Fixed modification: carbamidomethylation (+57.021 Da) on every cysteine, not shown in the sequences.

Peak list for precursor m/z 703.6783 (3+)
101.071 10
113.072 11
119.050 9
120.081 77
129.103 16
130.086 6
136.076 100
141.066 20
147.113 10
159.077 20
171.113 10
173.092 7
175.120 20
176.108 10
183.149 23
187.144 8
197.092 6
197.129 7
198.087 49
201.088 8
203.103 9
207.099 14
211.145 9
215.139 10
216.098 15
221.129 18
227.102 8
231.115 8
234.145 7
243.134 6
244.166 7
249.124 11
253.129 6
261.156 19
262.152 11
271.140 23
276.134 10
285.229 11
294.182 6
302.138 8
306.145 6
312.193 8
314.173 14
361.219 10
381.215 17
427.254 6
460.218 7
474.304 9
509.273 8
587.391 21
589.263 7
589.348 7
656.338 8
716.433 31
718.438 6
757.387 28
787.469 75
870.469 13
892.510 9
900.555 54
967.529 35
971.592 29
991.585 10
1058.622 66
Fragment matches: 136.08: imm. Y; 120.08: imm. F; 967.53: y8; 757.39: y6; 159.08: b2; 141.07: b2-H2O; 381.22: y3; 129.10: y1-H2O; 314.17: internal AEI; 870.47: y7; 101.07: imm. Q; 147.11: y1; 312.19: internal PLT; 509.27: y4; 656.34: y5; 460.22: b5-H2O; 234.15: y2; 589.26: b6-H2O; 294.18: internal PLT-H2O; 130.09: y1-NH3; 306.15: b3
Candidate: SAFTAEIGDSYPLTFQFSK
Confidence: secure
Chemical formula: C98H141N21O31 | Mass error: +1.3 ppm | Cleavages seen: 10 of 18 | Observed mass: 2108.013 Da
Further peaks fit a co-eluting peptide: GTGMSALAELLVSR/2 at m/z 702.88, with 175.12: y1; 216.10: b3; 262.15: y2; 361.22: y3; 474.30: y4; 587.39: y5; 716.43: y6; 787.47: y7; 900.56: y8; 971.59: y9; 1058.62: y10

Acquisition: Conditions of this sample: material: cell pellet. The proteins underwent trypsin digestion. Acquisition was done on Q Exactive.